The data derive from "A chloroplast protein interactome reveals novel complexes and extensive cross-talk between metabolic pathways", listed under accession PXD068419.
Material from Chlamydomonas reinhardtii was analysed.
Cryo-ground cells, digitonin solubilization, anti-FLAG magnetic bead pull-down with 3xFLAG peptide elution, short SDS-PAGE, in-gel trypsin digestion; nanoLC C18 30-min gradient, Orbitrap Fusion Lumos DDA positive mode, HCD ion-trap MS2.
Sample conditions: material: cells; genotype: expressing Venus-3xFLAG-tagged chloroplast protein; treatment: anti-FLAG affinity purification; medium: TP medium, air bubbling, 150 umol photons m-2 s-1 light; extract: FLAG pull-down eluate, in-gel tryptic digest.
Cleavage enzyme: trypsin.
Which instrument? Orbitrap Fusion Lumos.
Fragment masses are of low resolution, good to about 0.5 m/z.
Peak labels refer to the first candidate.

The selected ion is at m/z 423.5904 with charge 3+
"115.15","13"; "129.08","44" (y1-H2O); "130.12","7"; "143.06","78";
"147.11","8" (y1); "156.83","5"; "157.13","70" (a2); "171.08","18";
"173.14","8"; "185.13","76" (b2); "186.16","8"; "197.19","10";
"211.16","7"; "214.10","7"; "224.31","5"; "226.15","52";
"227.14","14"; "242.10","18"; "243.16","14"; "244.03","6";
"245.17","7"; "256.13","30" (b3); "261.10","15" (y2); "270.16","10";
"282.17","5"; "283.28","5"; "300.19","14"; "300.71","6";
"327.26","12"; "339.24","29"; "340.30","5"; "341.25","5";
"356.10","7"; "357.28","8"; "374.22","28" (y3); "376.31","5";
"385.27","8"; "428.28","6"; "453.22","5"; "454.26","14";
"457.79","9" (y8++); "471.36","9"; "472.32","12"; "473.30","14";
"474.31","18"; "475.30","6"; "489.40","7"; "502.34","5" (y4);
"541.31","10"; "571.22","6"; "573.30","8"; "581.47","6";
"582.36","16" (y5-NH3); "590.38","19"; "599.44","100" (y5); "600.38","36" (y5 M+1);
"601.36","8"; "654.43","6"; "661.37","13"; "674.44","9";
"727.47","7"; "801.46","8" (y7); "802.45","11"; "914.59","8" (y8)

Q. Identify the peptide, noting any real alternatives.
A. LAAVISDPKLNK
Assignment confidence: firm, 99%

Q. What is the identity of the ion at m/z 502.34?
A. Ion y4 is the peak at m/z 502.34: the last 4 residues (KLNK), charge 1+.